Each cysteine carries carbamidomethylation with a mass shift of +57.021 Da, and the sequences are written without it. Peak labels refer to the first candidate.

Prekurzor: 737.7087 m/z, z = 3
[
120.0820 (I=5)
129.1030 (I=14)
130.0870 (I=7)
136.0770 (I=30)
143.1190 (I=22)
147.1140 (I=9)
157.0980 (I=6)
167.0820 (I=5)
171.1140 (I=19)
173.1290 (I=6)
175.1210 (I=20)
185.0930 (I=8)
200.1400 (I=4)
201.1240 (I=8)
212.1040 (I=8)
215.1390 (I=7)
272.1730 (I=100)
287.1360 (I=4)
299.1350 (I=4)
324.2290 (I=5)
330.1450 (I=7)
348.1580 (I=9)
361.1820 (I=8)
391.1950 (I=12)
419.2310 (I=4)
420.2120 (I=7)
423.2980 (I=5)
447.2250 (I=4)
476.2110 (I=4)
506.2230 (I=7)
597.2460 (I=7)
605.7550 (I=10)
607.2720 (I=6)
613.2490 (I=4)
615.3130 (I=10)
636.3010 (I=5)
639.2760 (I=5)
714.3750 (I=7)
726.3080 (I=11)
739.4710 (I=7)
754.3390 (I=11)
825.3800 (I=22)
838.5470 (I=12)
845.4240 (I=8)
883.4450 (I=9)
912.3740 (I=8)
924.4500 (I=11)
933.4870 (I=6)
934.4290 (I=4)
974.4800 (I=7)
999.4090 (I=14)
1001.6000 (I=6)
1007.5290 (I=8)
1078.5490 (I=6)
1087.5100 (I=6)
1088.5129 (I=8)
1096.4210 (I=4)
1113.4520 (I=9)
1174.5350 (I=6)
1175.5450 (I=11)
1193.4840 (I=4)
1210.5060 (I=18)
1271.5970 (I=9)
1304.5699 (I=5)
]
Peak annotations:
175.1210 y1
361.1820 y3
476.2110 y4
639.2760 y5
726.3080 y6
912.3740 y8
999.4090 y9
1113.4520 y10
1210.5060 y11
605.7550 y11^2
201.1240 b2
739.4710 b7
838.5470 b8
1001.6000 b9
1096.4210 y10-17
1193.4840 y11-17
597.2460 y11-17^2
173.1290 a2
299.1350 internal PNS
324.2290 internal PIL
423.2980 internal PILV
136.0770 imm(Y)
ID: VTSKPILVYPNSGESYDADR [confident]
PTMs: none | Formula: C97H151N25O34 | Calculated mass: 2210.0855 Da | Matched intensity: 32% | Bonds covered: 12 of 19 | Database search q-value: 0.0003

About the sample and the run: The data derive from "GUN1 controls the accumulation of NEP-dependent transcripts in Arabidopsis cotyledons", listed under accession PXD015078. The biological source of the sample is Arabidopsis thaliana. Soluble protein extracts from 6-day-old seedlings grown on plates with or without the plastid translation inhibitor lincomycin were analysed by DDA proteomics to find chloroplast transit peptide fragments. Wild type and gun1 mutants were compared; the runs here are wild type (Col-0) only. Experimental condition: strain: Col-0; genotype: wild type; material: seedlings (cotyledons); treatment: lincomycin; time: 6 days after sowing; extract: soluble protein fraction. Cleavage enzyme: trypsin. Data acquired on Q Exactive.